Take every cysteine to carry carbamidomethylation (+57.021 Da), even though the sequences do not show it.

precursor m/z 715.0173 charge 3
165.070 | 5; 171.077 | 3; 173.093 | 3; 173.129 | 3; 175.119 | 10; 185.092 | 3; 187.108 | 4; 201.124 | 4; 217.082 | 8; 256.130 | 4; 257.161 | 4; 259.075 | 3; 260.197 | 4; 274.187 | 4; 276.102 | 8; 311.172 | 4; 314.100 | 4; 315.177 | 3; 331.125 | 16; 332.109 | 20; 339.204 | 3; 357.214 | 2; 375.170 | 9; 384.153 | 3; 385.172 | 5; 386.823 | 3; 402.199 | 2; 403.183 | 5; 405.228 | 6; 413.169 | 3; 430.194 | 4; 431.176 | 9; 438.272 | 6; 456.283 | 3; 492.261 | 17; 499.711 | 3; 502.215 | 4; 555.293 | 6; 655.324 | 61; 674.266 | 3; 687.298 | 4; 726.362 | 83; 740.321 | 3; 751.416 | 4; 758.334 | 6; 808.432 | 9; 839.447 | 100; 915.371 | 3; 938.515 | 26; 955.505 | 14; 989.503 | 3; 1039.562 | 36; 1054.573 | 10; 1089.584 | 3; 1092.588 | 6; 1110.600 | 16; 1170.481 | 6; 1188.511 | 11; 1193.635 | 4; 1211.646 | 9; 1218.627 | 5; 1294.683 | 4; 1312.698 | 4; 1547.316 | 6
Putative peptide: TNDVAGDGTTTATVLAYSMVR
Match confidence: firm, 98%
Modified residues: none
Chemical formula: C89H147N25O34S
Matched intensity: 69%
Bonds covered: 14 of 20
Residues whose order the peaks leave open: T1-D3, A5-T9
Ion assignments: 839.447 y7; 726.362 y6; 655.324 y5; 1039.562 y9; 938.515 y8; 492.261 y4; 331.125 b3; 1110.600 y10; 1188.511 b13-NH3; 175.119 y1; 1211.646 y11; 405.228 y3; 1092.588 y10-H2O; 430.194 b4; 1193.635 y11-H2O; 1312.698 y12; 1294.683 y12-H2O; 201.124 int(TV); 274.187 y2; 314.100 b3-NH3; 257.161 y2-NH3; 413.169 b4-NH3; 173.093 int(TA); 173.129 int(TV-CO); 915.371 b10-NH3; 402.199 a4

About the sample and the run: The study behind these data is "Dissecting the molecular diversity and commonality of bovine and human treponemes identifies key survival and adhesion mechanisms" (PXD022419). Experimental condition: organism: Treponema phagedenis; material: cell pellet. The protease used was trypsin. The instrument was Q Exactive.